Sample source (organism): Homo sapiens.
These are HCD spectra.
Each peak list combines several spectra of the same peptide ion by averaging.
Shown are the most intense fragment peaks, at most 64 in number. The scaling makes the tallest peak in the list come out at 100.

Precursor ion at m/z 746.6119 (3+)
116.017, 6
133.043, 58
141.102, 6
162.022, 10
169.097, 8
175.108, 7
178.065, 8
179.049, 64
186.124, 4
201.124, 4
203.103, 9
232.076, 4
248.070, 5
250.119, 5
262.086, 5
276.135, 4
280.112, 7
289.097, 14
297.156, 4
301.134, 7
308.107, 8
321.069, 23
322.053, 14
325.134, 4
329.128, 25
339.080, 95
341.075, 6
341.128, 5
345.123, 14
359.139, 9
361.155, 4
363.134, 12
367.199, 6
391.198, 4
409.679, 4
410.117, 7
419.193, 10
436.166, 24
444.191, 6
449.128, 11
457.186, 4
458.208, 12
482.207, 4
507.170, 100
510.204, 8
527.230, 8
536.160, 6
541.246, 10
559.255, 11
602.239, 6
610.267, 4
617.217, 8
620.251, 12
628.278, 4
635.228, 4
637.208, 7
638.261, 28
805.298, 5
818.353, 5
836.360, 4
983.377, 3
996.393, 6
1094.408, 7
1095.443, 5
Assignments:
m/z 133.043: immonium C(cam)
m/z 141.102: int PA-CO
m/z 169.097: int PA
m/z 175.108: a2
m/z 179.049: y1
m/z 201.124: int VT
m/z 203.103: b2
m/z 232.076: int AC(cam)
m/z 248.070: int SC(cam)
m/z 262.086: int TC(cam)
m/z 276.135: int FQ
m/z 280.112: int C(cam)F-CO
m/z 289.097: int C(cam)Q
m/z 297.156: int QPA
m/z 308.107: int C(cam)F
m/z 321.069: y2-H2O
m/z 329.128: int PAC(cam)
m/z 339.080: y2
m/z 341.128: int PTC(cam)-H2O
m/z 345.123: b3-H2O
m/z 359.139: int PTC(cam)
m/z 361.155: int TC(cam)V
m/z 363.134: b3
m/z 410.117: y3
m/z 436.166: int C(cam)FQ
m/z 449.128: int C(cam)C(cam)Q
m/z 457.186: int C(cam)QPA
m/z 458.208: int PTC(cam)V
m/z 482.207: a4
m/z 507.170: y4
m/z 510.204: b4
m/z 536.160: int SC(cam)C(cam)Q
m/z 559.255: int PTC(cam)VT
m/z 610.267: a5
m/z 620.251: b5-H2O
m/z 635.228: y5
m/z 638.261: b5
m/z 818.353: b7-H2O
m/z 836.360: b7
m/z 996.393: b8
Sequence: TTC(cam)FQPTC(cam)VTSC(cam)C(cam)QPAC(cam)C(cam)
Match probability: 99%
Mods: carbamidomethylation on C3, carbamidomethylation on C8, carbamidomethylation on C12, carbamidomethylation on C13, carbamidomethylation on C17 and carbamidomethylation on C18 | Elemental formula: C86H136N26O32S6 | Monoisotopic mass: 2236.8138 Da | Bonds covered: 11 of 17 | Source protein: Keratin-associated protein 9-7 (KRTAP9-7, A8MTY7)